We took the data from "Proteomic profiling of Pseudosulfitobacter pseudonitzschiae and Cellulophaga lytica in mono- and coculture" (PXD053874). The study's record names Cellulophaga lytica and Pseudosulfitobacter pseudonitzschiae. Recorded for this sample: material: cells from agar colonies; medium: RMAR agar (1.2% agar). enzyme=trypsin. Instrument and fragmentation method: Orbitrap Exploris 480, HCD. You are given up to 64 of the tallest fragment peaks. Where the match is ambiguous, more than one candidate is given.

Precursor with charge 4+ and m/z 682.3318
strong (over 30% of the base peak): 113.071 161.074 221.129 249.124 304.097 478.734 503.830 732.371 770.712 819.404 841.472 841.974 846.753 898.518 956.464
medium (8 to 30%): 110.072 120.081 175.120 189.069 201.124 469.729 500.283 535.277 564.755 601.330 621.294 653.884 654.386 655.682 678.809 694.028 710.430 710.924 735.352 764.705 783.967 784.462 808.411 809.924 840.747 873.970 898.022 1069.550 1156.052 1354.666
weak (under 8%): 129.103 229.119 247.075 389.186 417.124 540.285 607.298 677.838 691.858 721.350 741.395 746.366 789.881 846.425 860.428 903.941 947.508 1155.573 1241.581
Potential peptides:
- GMDIDDDAFKHVEAIIHSMTPVER 99%
Intensity explained: 47% | Bonds covered: 17 of 23 | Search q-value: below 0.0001 | Species: Cellulophaga lytica | Order not fixed by the main ion series: G1-M2, E13-I15, P21-E23
Ion assignments: 110.072: Imm-H; 120.081: Imm-F; 161.074: a2+; 175.120: y1+; 189.069: b2+; 201.124: int DI-CO; 229.119: int DI; 247.075: int MD; 304.097: b3+; 417.124: int DDDA; 469.729: y8-H2O++; 478.734: y8++; 500.283: y4+; 535.277: y9++; 540.285: y14+++; 601.330: y5+; 655.682: y17+++; 691.858: y12++; 694.028: y18+++; 732.371: y6+; 741.395: y13++; 770.712: y20+++; 808.411: y21+++; 809.924: y14++; 819.404: y7+; 846.753: y22+++; 873.970: y15++; 947.508: y16++; 956.464: y8+; 1069.550: y9+; 1155.573: y20++